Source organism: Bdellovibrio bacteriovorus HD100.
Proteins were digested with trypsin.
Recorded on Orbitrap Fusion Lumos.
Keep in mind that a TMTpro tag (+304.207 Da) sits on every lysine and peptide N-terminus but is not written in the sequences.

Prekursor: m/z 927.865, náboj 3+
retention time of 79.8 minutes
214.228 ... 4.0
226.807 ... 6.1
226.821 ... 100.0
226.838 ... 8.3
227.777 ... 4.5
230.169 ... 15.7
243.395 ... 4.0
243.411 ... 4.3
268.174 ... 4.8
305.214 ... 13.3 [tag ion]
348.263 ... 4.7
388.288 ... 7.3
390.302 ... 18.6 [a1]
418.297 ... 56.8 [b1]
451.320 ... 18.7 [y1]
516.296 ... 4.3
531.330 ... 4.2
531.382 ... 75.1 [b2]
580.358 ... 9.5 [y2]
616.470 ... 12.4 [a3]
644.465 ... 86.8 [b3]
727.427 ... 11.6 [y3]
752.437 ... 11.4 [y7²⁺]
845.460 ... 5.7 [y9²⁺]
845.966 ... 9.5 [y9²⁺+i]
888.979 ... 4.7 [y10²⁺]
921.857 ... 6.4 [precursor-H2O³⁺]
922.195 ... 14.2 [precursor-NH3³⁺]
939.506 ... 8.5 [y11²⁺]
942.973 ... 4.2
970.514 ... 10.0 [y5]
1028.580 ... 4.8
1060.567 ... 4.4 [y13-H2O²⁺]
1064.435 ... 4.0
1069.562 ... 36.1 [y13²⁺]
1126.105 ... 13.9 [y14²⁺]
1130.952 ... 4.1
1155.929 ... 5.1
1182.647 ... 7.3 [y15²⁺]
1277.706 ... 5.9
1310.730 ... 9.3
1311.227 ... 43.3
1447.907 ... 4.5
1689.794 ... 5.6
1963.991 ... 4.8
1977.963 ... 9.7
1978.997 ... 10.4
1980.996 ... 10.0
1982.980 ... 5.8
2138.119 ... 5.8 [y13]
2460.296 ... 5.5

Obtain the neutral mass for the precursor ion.
The neutral mass is 2780.573 Da, from (m/z − 1.00728) × 3.

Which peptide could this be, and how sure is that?
LLLPYTSGETKNEFEK (prob. 99%)

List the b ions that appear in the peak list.
b1, b2 and b3.

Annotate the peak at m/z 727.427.
For m/z 727.427, the assignment is y3: the last 3 residues (FEK), charge 1+.

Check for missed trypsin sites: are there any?
Cleavage did not occur after K11; the total is 1.

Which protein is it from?
Transcriptional reguator, TetR family (Bd3521, Q6MHM0), residues 183 to 198.